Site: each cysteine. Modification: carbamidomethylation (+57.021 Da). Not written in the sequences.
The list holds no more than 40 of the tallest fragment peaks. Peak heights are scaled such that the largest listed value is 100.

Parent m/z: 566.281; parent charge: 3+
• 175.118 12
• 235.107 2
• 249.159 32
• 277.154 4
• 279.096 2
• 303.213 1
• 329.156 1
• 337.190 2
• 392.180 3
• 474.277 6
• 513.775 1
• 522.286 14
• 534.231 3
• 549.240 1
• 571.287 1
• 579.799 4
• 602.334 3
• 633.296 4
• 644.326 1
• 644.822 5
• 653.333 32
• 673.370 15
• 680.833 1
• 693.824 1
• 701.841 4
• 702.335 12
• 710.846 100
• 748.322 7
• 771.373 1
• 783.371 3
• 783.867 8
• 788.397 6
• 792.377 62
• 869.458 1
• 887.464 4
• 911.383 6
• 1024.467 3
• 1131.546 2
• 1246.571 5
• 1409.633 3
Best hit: LYDFDRVDAQGNKR (99%)
Modified residues: none
Elemental formula: C73H113N23O24
Monoisotopic mass: 1695.8329 Da
Explained intensity: 91%
Cleavages seen: 12 of 13
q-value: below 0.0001
Species: Flavobacterium johnsoniae
Measured neutral mass: 1695.821 Da
Residues the ladder does not order: G11-N12
Labelled peaks: 710.846 y12 2+; 792.377 y13 2+; 653.333 y11 2+; 249.159 a2; 673.370 y6; 522.286 y9 2+; 702.335 y12-NH3 2+; 175.118 y1; 783.867 y13-NH3 2+; 474.277 y4; 788.397 y7; 644.822 y11-NH3 2+; 277.154 b2; 701.841 y12-H2O 2+; 887.464 y8; 579.799 y10 2+; 1024.467 b8; 602.334 y5; 783.371 y13-H2O 2+; 534.231 DFDR internal; 392.180 b3; 337.190 y6 2+; 279.096 YD internal; 771.373 y7-NH3; 644.326 y11-H2O 2+; 513.775 y9-NH3 2+; 571.287 y10-NH3 2+; 869.458 y8-H2O; 303.213 y2

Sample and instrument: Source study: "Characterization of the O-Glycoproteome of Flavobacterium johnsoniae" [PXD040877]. Sampled organism(s): Flavobacterium johnsoniae UW101. Conditions of this sample: strain: UW101; material: soluble fraction; extract: SDS-PAGE gel bands, trypsin digest. Protease for the digest: trypsin. Acquisition instrument: Orbitrap Fusion Lumos.